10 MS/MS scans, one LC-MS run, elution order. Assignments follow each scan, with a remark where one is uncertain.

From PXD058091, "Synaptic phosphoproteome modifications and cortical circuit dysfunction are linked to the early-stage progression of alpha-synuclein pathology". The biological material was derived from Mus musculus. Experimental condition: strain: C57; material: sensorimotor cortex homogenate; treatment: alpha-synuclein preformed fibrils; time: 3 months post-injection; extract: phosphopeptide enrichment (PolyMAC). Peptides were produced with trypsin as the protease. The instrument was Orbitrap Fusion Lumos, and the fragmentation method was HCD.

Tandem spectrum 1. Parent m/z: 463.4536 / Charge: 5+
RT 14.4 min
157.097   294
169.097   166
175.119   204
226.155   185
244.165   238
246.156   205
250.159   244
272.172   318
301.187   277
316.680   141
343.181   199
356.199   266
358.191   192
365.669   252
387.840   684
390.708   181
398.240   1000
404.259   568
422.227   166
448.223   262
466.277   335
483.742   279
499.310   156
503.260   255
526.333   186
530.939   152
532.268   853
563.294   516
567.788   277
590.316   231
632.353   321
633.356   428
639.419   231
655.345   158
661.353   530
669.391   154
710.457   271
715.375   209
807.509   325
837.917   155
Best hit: VAEKRTS[+79.9663]PSKPSSAPALKPGPK
Est. probability: 50%
Lower-ranked matches: VAEKRTSPS[+79.9663]KPSSAPALKPGPK, probability 15%; VAEKRTSPSKPS[+79.9663]SAPALKPGPK, probability 10%; VAEKRTSPSKPSS[+79.9663]APALKPGPK, probability 10%
Species: Mus musculus
Interpreted peaks (best match): y2-H2O (226.155), y2 (244.165), y3 (301.187), y4 (398.240), y8^2 (404.259), y5 (526.333), y6 (639.419), y7 (710.457), y8 (807.509), b16^2 (837.917)

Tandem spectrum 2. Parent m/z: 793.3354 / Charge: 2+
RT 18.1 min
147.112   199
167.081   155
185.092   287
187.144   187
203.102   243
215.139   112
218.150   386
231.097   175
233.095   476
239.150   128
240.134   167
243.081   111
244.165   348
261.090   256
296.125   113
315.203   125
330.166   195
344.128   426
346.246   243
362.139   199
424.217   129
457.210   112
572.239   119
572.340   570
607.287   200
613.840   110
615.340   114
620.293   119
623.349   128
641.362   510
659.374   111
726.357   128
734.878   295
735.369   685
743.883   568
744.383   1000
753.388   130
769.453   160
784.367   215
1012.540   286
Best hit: TETS[+79.9663]EDDLGDKAPK
Est. probability: 45%
Lower-ranked matches: TET[+79.9663]SEDDLGDKAPK, probability 25%; T[+79.9663]ETSEDDLGDKAPK, probability 20%
Species: Mus musculus
Interpreted peaks (best match): y1 (147.112), a2 (203.102), b2 (231.097), y2 (244.165), y3 (315.203), y6 (615.340)

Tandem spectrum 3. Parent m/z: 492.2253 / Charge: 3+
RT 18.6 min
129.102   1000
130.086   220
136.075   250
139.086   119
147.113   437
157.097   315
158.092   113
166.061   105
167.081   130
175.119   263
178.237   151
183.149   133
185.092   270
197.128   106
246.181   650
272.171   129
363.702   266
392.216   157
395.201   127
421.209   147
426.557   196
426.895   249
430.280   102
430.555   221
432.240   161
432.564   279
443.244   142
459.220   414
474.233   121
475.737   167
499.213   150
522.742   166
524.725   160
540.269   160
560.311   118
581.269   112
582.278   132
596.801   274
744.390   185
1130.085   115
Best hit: SPLEHS[+79.9663]PSQADVK
Est. probability: 98%
Lower-ranked matches: none
Species: Mus musculus; Stretches of unproven order: S1-P2, L3-E4, H5-S6, P7-S8, A10-D11
Interpreted peaks: y1-H2O (129.102), y1-NH3 (130.086), y1 (147.113), a2 (157.097), b2-H2O (167.081), b2 (185.092), y2 (246.181), y4 (432.240), y9-H3PO4^2 (475.737), internal PSQAD (499.213), y9^2 (524.725), y5 (560.311), y11-H3PO4^2 (596.801), y7 (744.390)

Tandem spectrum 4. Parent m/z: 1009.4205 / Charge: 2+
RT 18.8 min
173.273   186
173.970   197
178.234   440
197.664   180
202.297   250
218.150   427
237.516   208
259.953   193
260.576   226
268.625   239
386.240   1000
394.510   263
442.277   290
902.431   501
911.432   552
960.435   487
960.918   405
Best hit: TLRAPSES[+79.9663]S[+79.9663]DDQGQPAAK
Est. probability: 20%
Lower-ranked matches: TLRAPS[+79.9663]ESS[+79.9663]DDQGQPAAK, probability 20%; TLRAPS[+79.9663]ES[+79.9663]SDDQGQPAAK, probability 15%
Interpreted peaks (best match): y2 (218.150), y4 (386.240), b4 (442.277), y9-H2O (911.432), parent-H3PO4^2 (960.435)

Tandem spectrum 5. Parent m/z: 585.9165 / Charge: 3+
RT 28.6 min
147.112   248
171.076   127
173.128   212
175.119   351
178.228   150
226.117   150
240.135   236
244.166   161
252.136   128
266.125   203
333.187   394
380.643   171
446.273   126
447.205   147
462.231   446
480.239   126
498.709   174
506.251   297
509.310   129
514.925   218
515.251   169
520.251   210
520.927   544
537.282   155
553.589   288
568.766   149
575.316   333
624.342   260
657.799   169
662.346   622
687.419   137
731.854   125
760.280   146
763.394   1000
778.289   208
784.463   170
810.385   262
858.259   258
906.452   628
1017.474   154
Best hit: S[+79.9663]RTASGS[+79.9663]SVTSLEGTR
Est. probability: 15%
Lower-ranked matches: S[+79.9663]RTASGSS[+79.9663]VTSLEGTR, probability 15%; SRTASGS[+79.9663]S[+79.9663]VTSLEGTR, probability 10%; SRTAS[+79.9663]GS[+79.9663]SVTSLEGTR, probability 10%
Interpreted peaks (best match): y1 (175.119), y3 (333.187), y4 (462.231), b10-H3PO4^2 (498.709), y5 (575.316), y6 (662.346), y7 (763.394)

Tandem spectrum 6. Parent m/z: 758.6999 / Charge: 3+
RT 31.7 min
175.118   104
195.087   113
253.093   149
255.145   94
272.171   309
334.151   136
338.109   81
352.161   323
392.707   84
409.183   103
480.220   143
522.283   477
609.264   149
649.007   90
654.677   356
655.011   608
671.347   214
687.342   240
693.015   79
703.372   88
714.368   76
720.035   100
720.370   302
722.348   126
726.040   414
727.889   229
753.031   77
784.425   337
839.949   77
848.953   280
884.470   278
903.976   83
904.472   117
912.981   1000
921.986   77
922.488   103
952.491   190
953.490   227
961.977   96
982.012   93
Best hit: VDHGAEIITQS[+79.9663]PSRSSVASPR
Est. probability: 85%
Lower-ranked matches: VDHGAEIIT[+79.9663]QSPSRSSVASPR, probability 15%
Species: Mus musculus; Stretches of unproven order: V1-H3, I8-S11, P12-R14, S15-S19
Interpreted peaks (best match): y1 (175.118), internal HG (195.087), internal DH (253.093), y2-NH3 (255.145), y2 (272.171), b3-H2O (334.151), b3 (352.161), b4 (409.183), b5 (480.220), y10^2 (522.283), b6 (609.264), y13-H3PO4^2 (671.347), y7 (703.372), b7 (722.348), parent-H3PO4^3 (726.040), y14-H3PO4^2 (727.889), parent-NH3^3 (753.031), y15-H3PO4^2 (784.425), y16-H3PO4^2 (848.953), y17-H3PO4^2 (884.470), y18-H3PO4^2 (912.981), y18^2 (961.977)

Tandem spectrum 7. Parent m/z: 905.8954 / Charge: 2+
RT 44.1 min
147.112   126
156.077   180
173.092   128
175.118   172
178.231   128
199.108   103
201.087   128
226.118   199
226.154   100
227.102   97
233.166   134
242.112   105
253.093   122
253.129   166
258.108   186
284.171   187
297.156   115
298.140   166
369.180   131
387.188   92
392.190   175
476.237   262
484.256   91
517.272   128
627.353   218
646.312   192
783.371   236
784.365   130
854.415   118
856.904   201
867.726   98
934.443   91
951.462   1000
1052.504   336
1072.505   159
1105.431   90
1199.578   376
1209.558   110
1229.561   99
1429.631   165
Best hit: FLQDHGS[+79.9663]DSFLAEHK
Est. probability: 50%
Lower-ranked matches: FLQDHGSDS[+79.9663]FLAEHK, probability 40%
Species: Mus musculus
Interpreted peaks (best match): y1 (147.112), a2 (233.166), y2 (284.171), y4 (484.256), y14-H3PO4^2 (783.371), parent-H3PO4^2 (856.904), y10-H3PO4 (1072.505), y11-H3PO4 (1209.558), b11-H3PO4 (1229.561), b13-H3PO4 (1429.631)

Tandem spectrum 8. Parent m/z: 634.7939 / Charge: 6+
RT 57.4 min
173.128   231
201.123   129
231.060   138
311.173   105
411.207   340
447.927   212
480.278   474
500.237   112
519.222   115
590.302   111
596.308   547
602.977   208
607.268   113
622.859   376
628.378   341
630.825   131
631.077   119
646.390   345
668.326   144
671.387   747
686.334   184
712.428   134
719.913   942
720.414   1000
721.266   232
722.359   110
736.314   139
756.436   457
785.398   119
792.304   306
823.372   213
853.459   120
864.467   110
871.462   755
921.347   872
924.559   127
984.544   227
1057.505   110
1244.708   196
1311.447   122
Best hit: TVSETPAVPPVS[+79.9663]EDEDDDDDATPPPVIAPRPEHTK
Est. probability: 40%
Lower-ranked matches: TVSETPAVPPVSEDEDDDDDAT[+79.9663]PPPVIAPRPEHTK, probability 20%
Interpreted peaks (best match): a2 (173.128), b2 (201.123), y12^3 (447.927), y13^3 (480.278), b5-H2O (500.237), y11^2 (622.859), b7-H2O (668.326), y12^2 (671.387), b7 (686.334), y13^2 (719.913), y13^2 iso1 (720.414), b8 (785.398), y7 (864.467), y11 (1244.708)

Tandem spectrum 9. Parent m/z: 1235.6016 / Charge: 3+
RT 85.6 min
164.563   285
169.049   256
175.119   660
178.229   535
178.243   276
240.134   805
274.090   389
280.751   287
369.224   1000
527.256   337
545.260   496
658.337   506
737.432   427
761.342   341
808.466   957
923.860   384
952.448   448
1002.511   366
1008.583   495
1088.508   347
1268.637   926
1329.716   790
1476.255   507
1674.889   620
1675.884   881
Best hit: SAEKELSSAVS[+79.9663]PPNLHSDTPTFSYASLAGPTIPPR
Est. probability: 85%
Lower-ranked matches: none
Species: Mus musculus; Stretches of unproven order: S1-E5, S7-V10, P12-T19, P20-F22, S23-A25, S26-L27, G29-I32
Interpreted peaks: y1 (175.119), y3 (369.224), b5 (545.260), b6 (658.337), y7 (737.432), y8 (808.466), b10 (1002.511), y10 (1008.583), y24^2 (1268.637), y13 (1329.716), y16 (1674.889), y16 iso1 (1675.884)

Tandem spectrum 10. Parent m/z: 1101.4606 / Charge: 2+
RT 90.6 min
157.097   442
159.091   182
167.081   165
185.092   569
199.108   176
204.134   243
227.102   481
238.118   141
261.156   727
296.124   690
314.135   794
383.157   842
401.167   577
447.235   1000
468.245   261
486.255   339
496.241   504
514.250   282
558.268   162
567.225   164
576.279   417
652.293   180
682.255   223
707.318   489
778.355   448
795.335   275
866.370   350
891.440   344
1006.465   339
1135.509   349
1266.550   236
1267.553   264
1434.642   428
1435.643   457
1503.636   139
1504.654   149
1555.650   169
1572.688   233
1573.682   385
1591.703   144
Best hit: SPESLSS[+79.9663]PAMEDLAMEWGGK
Est. probability: 75%
Lower-ranked matches: SPESLS[+79.9663]SPAMEDLAMEWGGK, probability 25%
Species: Mus musculus
Interpreted peaks (best match): a2 (157.097), imm W (159.091), b2-H2O (167.081), b2 (185.092), internal PE-CO (199.108), y2 (204.134), internal PE (227.102), y3 (261.156), b3-H2O (296.124), b3 (314.135), b4-H2O (383.157), b4 (401.167), y4 (447.235), a5 (486.255), b5-H2O (496.241), b5 (514.250), y5-H2O (558.268), y5 (576.279), y6 (707.318), y7 (778.355), y8 (891.440), y9 (1006.465), y10 (1135.509), y11 (1266.550), y11 iso1 (1267.553), y13 (1434.642), y13 iso1 (1435.643)